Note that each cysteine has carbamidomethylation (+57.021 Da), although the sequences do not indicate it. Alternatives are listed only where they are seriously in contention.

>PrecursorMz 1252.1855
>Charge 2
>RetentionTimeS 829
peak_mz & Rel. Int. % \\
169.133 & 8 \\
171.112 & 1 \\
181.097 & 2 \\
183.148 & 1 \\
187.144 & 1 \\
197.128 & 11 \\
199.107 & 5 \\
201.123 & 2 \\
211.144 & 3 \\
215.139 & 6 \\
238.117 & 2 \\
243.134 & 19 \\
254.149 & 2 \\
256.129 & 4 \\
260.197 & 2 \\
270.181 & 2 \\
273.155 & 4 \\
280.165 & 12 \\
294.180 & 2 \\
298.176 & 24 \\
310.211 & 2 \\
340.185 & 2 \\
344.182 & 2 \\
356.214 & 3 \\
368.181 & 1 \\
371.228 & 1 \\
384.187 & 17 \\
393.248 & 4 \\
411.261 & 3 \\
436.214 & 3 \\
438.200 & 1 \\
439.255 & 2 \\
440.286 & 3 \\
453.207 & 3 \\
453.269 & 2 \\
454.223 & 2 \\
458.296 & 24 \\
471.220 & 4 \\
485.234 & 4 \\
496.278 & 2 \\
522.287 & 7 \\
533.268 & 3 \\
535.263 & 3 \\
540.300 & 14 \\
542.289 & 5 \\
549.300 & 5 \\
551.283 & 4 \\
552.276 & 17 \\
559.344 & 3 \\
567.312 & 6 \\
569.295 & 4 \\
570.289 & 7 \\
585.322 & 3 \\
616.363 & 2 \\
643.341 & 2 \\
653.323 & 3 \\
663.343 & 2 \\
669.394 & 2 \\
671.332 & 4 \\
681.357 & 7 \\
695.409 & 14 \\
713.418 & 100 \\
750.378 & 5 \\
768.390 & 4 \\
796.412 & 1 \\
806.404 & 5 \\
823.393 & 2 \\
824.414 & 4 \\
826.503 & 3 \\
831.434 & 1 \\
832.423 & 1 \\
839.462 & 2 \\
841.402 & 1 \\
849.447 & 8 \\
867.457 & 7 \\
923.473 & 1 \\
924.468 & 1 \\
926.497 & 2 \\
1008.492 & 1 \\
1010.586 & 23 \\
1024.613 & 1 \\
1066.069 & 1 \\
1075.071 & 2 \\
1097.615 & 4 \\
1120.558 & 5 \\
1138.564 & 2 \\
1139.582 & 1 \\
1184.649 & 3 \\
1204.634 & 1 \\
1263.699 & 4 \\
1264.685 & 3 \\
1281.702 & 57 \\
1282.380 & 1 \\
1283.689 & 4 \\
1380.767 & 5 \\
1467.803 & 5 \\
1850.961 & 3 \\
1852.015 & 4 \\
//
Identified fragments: y2 +LK = 260.197, y4 +PT = 458.296, y5 +T = 559.344, y6 +G = 616.363, y7 +P = 713.418, y8 +I = 826.503, y10 +PS = 1010.586, y11 +S = 1097.615, y12 +S = 1184.649, y13 +P = 1281.702, y14 +V = 1380.767, y15 +S = 1467.803, b2 +IE = 243.134, b3 +I = 356.214, b4 +P = 453.269, y4-H2O = 440.286, y7-H2O = 695.409, y13-H2O = 1263.699, y13-NH3 = 1264.685, y22-NH3++ = 1066.069, a2 = 215.139, internal-PV-CO = 169.133, internal-TP-CO = 171.112, internal-TP-H2O = 181.097, internal-IP-CO = 183.148, internal-PV = 197.128, internal-TP = 199.107, internal-VT = 201.123, internal-IP = 211.144, internal-PTG-H2O = 238.117, internal-PTG = 256.129, internal-PVT-H2O = 280.165, internal-PVT = 298.176, internal-IPV = 310.211, internal-EIP = 340.185, internal-PTGQ = 384.187, internal-IPVT = 411.261, internal-EIPV = 439.255, internal-PTGQS = 471.220, internal-PVTPT = 496.278, internal-PGTPTL = 567.312, internal-PSSPSI = 569.295, internal-PTGQSV = 570.289
Proposed peptides: {"IEIPVTPTGQSVPSSPSIPGTPTLK": "99%"}
Molecular formula: C112H187N27O37
Mass error: -0.7 ppm
Intensity explained: 69%
Bond coverage: 15 of 24
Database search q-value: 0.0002

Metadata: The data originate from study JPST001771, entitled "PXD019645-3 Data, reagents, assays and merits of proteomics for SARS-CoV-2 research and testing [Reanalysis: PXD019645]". The sample: material: cells. Protease used: trypsin. The data come from Orbitrap Fusion Lumos.